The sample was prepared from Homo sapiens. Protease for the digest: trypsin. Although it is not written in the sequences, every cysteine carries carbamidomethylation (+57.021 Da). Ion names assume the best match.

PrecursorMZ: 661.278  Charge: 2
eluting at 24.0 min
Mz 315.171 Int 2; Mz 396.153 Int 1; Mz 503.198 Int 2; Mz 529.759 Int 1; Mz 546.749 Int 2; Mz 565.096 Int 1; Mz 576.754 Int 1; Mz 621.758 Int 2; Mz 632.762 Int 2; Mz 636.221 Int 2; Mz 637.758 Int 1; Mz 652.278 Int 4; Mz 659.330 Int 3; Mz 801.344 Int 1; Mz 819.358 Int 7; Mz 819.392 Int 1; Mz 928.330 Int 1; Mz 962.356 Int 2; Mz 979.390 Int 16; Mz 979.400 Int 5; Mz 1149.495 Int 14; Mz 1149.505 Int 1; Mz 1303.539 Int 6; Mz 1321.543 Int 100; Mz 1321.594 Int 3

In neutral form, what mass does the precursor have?
Using (m/z − 1.00728) × 2, the mass is 1320.541 Da.

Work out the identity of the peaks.
659.330 y4, 819.358 y5 +C, 979.390 y6 +C, 546.749 y7^2 +L, 1149.495 y8 +G, 632.762 y9^2 +D, 503.198 b5, 962.356 y6-17, 652.278 precursor-18^2, 1321.543 precursor

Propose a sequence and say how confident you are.
GDGLCCY[Phospho]LKR (high)

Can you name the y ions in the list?
y4, y5, y6, y7, y8 and y9.